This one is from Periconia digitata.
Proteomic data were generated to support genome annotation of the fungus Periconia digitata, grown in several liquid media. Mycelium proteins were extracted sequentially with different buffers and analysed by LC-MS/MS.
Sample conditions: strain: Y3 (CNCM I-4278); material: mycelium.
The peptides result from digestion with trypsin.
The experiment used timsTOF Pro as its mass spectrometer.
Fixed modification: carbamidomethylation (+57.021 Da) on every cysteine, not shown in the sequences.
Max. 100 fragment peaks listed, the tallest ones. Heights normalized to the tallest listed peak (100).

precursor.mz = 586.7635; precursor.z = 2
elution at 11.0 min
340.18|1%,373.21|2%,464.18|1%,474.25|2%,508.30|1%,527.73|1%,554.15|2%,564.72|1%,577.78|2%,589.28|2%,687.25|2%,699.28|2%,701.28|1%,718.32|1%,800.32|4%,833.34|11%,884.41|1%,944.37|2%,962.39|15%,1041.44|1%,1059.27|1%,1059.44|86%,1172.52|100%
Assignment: LPEDEDTPEK
Reliability: 99%
Molecular formula: C49H77N11O22; Monoisotopic mass: 1171.5245 Da; Error: -10.2 ppm; Backbone bonds with an ion: 7 of 9; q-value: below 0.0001; Source protein: Calcium-binding protein NCS-1 (PDIGIT_LOCUS8124, A0A9W4UEP1); Species: Periconia digitata; Observed mass: 1171.512 Da
Explained peaks: y3 at 373.21; y4 at 474.25; y5 at 589.28; y6 at 718.32; y7 at 833.34; y8 at 962.39; y9 at 1059.44; b3 at 340.18; b6 at 699.28; b7 at 800.32; y8-H2O at 944.37; y9-H2O at 1041.44; prec at 1172.52; int PEDEDT at 687.25